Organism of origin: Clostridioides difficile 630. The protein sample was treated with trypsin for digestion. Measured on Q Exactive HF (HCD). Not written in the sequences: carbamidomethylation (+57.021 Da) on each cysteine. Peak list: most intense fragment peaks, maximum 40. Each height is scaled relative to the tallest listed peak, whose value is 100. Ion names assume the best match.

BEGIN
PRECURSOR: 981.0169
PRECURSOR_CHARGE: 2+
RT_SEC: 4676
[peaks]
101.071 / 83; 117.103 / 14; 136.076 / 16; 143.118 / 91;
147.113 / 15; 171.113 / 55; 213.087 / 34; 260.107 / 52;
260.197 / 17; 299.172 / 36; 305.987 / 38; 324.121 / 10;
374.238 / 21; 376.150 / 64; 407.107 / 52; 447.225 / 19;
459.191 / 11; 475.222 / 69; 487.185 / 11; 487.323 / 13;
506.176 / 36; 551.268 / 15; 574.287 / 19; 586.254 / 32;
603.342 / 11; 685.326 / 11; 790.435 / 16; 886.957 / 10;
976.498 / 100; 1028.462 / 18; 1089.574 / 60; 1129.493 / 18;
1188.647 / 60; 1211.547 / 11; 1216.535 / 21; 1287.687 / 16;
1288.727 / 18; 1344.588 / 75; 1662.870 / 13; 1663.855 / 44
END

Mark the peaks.
y_1 +K = 147.113 | y_2 +L = 260.197 | y_3 +N = 374.238 | y_4 +L = 487.323 | y_7 +SSE = 790.435 | y_9 +GE = 976.498 | y_10 +I = 1089.574 | y_11 +V = 1188.647 | y_15 = 1662.870 | b_2 +AV = 171.113 | b_3 +Q = 299.172 | y_16-H2O++ = 886.957 | a_2 = 143.118 | internal PDY = 376.150 | internal PDYV = 475.222 | internal PDYVV = 574.287 | immonium Q = 101.071 | immonium Y = 136.076

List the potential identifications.
AVQPDYVVIGESSELNLK [confident]